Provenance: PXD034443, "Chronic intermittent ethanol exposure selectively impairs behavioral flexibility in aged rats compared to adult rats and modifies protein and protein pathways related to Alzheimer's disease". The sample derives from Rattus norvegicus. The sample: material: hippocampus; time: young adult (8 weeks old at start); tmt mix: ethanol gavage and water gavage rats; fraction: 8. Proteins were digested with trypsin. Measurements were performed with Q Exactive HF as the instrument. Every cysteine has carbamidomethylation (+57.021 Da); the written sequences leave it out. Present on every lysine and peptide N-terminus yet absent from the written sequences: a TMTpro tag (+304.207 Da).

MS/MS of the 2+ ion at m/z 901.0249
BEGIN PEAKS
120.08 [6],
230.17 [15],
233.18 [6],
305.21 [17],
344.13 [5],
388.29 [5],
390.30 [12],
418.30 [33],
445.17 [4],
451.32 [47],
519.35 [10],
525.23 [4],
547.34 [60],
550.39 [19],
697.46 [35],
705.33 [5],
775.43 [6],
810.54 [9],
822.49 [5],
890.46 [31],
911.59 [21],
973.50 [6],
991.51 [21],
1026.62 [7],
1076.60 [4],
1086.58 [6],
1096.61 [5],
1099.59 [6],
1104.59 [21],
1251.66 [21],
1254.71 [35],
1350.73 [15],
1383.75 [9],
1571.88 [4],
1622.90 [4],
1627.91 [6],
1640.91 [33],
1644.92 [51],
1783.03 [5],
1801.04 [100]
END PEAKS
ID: LEPMDTIFVK (prob. 99%)
Modifications: only the fixed ones; Formula: C71[13C]14H139N13[15N]4O22S; Monoisotopic mass: 1800.0352 Da; Precursor mass error: +0.0 ppm; Matched intensity: 79%; Bonds covered: 8 of 9; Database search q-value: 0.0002; Measured neutral mass: 1800.035 Da; Residues whose order the peaks leave open: P3-M4
Ions assigned: 120.08 -> F immonium | 305.21 -> cleaved tag | 344.13 -> internal PMD | 390.30 -> a1 | 418.30 -> b1 | 445.17 -> internal PMDT | 451.32 -> y1 | 519.35 -> a2 | 547.34 -> b2 | 550.39 -> y2 | 697.46 -> y3 | 705.33 -> internal PMDTIF | 775.43 -> b4 | 810.54 -> y4 | 890.46 -> b5 | 911.59 -> y5 | 973.50 -> b6-18 | 991.51 -> b6 | 1026.62 -> y6 | 1076.60 -> a7 | 1086.58 -> b7-18 | 1104.59 -> b7 | 1251.66 -> b8 | 1254.71 -> y8 | 1350.73 -> b9 | 1383.75 -> y9 | 1801.04 -> parent